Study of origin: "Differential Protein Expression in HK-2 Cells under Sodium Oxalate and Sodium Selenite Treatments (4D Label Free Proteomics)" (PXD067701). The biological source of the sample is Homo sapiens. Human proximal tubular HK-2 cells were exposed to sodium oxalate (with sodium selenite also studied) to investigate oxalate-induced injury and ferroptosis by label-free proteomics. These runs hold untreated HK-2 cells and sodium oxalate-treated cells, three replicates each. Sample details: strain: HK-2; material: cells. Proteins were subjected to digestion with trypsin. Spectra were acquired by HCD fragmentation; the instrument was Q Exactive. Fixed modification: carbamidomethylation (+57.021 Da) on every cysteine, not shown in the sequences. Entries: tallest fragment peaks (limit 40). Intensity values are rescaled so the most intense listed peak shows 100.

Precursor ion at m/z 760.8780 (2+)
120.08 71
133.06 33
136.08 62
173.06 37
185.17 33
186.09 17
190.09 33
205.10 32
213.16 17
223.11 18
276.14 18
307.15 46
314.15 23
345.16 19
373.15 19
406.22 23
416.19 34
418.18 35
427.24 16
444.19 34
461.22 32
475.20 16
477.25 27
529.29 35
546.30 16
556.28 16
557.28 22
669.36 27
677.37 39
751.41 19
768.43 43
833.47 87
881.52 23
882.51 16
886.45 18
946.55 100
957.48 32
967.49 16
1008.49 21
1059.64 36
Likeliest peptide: STFDIASDAFATFK
P(correct): 55%
Measured neutral mass: 1519.741 Da
Annotation: y9 = 957.48 | Imm-F = 120.08